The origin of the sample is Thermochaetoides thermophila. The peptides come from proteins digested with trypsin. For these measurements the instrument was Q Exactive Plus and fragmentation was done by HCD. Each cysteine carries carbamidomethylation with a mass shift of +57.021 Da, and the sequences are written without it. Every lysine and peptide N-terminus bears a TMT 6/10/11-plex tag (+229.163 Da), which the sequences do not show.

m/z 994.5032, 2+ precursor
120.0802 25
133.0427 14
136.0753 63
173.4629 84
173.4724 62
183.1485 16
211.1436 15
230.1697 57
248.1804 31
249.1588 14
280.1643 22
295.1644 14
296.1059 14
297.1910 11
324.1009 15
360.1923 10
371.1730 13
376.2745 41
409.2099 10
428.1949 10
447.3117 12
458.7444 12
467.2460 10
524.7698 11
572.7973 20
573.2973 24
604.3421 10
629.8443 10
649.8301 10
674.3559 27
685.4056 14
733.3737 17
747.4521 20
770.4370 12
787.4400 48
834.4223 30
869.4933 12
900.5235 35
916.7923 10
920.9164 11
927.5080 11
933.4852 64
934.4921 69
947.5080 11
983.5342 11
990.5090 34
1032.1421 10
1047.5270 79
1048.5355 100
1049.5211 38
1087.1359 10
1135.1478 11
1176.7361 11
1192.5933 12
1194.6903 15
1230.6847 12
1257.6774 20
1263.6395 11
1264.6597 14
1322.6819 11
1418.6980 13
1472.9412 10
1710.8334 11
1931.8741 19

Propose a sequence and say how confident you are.
1. ELM(ox)NTVGGPLCYIYI (confidence 99%)

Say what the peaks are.
1048.5355: b8 iso1, 1047.5270: b8, 934.4921: b6 iso1, 933.4852: b6, 136.0753: imm Y, 230.1697: tag ion, 990.5090: b7, 834.4223: b5, 1257.6774: b10, 733.3737: b4, 295.1644: y2, 133.0427: imm C(cam), 371.1730: internal-PLC, 869.4933: b6-CH4SO, 983.5342: b8-CH4SO, 428.1949: internal-GPLC

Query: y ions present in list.
y2.

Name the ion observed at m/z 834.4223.
The ion observed at m/z 834.4223 is b5. It represents the first 5 residues (ELMNT), charge 1+.

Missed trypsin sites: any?
None.